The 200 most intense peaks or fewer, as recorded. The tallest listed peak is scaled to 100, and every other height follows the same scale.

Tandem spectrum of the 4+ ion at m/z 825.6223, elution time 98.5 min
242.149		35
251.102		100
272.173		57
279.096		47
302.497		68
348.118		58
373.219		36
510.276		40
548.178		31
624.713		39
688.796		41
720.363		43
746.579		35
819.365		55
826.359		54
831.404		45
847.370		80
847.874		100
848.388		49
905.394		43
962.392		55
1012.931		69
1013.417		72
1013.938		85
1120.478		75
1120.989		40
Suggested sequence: DYSLQIQNVDVTDDGPYTC(+119.00)SVQTQHTPR
How sure: very low
Peak identities: 272.173 y2, 373.219 y3, 510.276 y4, 688.796 y11²⁺, 847.370 y14²⁺, 962.392 y16²⁺, 1012.931 y17²⁺, 279.096 b2, 720.363 b6, 348.118 b3-H2O, 831.404 b7-NH3, 251.102 a2, 242.149 int LQ, 847.874 y14²⁺ iso1

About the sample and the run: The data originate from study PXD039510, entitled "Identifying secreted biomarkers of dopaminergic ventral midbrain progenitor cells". Taxon: Homo sapiens. Recorded for this sample: method: label-free LC-MS/MS, Q Exactive HF-X. The digestion used trypsin. Fragment ions were generated by HCD.